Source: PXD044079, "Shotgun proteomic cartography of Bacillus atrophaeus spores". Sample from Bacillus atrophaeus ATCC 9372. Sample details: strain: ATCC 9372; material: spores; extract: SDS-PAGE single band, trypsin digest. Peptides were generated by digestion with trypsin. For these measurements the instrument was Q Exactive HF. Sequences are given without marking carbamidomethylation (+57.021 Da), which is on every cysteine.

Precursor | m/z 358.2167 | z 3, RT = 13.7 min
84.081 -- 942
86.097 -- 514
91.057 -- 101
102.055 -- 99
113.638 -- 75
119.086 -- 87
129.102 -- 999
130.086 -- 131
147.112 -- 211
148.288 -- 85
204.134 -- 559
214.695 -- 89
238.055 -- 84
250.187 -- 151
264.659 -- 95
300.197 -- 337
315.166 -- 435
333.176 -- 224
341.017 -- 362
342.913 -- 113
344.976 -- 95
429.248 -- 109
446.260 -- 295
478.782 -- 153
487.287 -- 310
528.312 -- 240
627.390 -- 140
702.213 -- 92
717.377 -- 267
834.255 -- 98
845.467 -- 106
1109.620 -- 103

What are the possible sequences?
VKKGDVLEGK
Conf.: almost certain, 99%

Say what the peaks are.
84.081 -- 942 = imm K-NH3
86.097 -- 514 = imm L/I
91.057 -- 101 = none
102.055 -- 99 = imm E
113.638 -- 75 = none
119.086 -- 87 = none
129.102 -- 999 = y1-H2O
130.086 -- 131 = y1-NH3
147.112 -- 211 = y1
148.288 -- 85 = none
204.134 -- 559 = y2
214.695 -- 89 = none
238.055 -- 84 = none
250.187 -- 151 = none
264.659 -- 95 = b5 2+
300.197 -- 337 = none
315.166 -- 435 = y3-H2O
333.176 -- 224 = y3
341.017 -- 362 = none
342.913 -- 113 = none
344.976 -- 95 = none
429.248 -- 109 = none
446.260 -- 295 = y4
478.782 -- 153 = none
487.287 -- 310 = y9 2+
528.312 -- 240 = b5
627.390 -- 140 = none
702.213 -- 92 = none
717.377 -- 267 = y7
834.255 -- 98 = none
845.467 -- 106 = y8
1109.620 -- 103 = none